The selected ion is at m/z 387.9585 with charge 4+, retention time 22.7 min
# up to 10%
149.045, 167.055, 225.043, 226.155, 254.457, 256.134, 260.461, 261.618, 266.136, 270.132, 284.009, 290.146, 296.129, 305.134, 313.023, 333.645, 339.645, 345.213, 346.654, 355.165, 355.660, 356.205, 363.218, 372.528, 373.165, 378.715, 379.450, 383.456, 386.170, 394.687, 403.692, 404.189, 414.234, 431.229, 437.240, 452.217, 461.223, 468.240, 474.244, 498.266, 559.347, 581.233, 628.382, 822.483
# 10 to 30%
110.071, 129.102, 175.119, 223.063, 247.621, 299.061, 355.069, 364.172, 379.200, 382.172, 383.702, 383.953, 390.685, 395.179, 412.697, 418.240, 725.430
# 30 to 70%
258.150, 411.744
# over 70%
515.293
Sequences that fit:
* KESGHSTPPLPKDR | 99%
Chemical formula: C66H109N21O22
Calculated mass: 1547.8056 Da
Error: -0.5 ppm
Cleavages seen: 10 of 13
From protein: Neural proliferation differentiation and control protein 1 (NPDC1, Q9NQX5)
Protein positions: 109-122
Organism: Homo sapiens
Neutral mass: 1547.805 Da
Ions assigned: 175.119: y1, 290.146: y2, 418.240: y3, 515.293: y4, 628.382: y5, 725.430: y6, 363.218: y6 2+, 822.483: y7, 411.744: y7 2+, 431.229: y12 3+, 474.244: y13 3+, 270.132: b5 2+, 364.172: b7 2+, 412.697: b8 2+, 461.223: b9 2+, 498.266: y4-NH3, 261.618: b5-NH3 2+, 305.134: b6-NH3 2+, 355.165: b7-H2O 2+, 355.660: b7-NH3 2+, 403.692: b8-H2O 2+, 404.189: b8-NH3 2+, 452.217: b9-H2O 2+, 383.456: precursor-H2O 4+, 383.702: precursor-NH3 4+, 226.155: int PK, 110.071: immonium H, 383.953: precursor-NH3 4+ isotope

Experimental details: Source species: Homo sapiens. Proteins were digested with trypsin. Method used for fragmentation: HCD.